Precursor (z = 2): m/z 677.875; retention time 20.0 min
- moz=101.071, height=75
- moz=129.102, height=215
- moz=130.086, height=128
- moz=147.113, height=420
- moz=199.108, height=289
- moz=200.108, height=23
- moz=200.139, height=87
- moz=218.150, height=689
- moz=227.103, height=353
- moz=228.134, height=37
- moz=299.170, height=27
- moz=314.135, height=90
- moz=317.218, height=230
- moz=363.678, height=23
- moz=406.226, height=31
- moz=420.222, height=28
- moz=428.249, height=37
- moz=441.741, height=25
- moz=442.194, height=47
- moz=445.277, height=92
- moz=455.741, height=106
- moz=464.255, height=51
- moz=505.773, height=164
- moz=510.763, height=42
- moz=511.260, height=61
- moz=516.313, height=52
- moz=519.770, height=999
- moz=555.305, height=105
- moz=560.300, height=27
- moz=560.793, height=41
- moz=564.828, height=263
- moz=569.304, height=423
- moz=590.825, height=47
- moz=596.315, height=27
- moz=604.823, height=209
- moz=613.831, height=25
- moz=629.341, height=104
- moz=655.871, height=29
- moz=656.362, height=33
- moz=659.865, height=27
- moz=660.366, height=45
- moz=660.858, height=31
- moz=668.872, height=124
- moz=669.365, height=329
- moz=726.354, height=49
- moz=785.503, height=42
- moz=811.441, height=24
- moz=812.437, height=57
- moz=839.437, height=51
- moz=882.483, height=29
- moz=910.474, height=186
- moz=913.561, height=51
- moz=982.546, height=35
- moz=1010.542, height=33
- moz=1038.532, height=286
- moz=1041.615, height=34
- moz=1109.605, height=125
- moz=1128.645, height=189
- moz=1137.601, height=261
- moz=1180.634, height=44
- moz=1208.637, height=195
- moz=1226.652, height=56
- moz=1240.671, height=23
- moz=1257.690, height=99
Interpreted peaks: 147.11 y1 +K, 218.15 y2 +A, 317.22 y3 +V, 445.28 y4 +Q, 516.31 y5 +A, 785.50 y7 +RL, 913.56 y8 +Q, 1041.62 y9 +Q, 1128.65 y10 +S, 564.83 y10^2, 1257.69 y11 +E, 227.10 b2 +PE, 314.14 b3 +S, 442.19 b4 +Q, 726.35 b6 +QR, 363.68 b6^2, 839.44 b7 +L, 420.22 b7^2, 910.47 b8 +A, 455.74 b8^2, 1038.53 b9 +Q, 519.77 b9^2, 1137.60 b10 +V, 569.30 b10^2, 1208.64 b11 +A, 604.82 b11^2, 129.10 y1-H2O, 130.09 y1-NH3, 200.14 y2-H2O, 428.25 y4-NH3, 1240.67 y11-NH3, 510.76 b9-H2O^2, 511.26 b9-NH3^2, 560.30 b10-H2O^2, 560.79 b10-NH3^2, 596.32 b11-NH3^2, 199.11 a2, 811.44 a7, 882.48 a8, 1010.54 a9, 1109.61 a10, 668.87 prec-H2O^2, 669.37 prec-NH3^2, 228.13 int. QV, 299.17 int. AQV, 101.07 Q immonium
Top candidate: PESQQRLAQVAK (firm)
PTMs: none; Elemental formula: C57H99N19O19; Explained intensity: 89%; Species: Homo sapiens; Measured neutral mass: 1353.735 Da

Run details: The sample comes from Homo sapiens. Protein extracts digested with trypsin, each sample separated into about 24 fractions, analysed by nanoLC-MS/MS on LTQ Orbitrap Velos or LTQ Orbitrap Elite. Precursor fragmentation: HCD.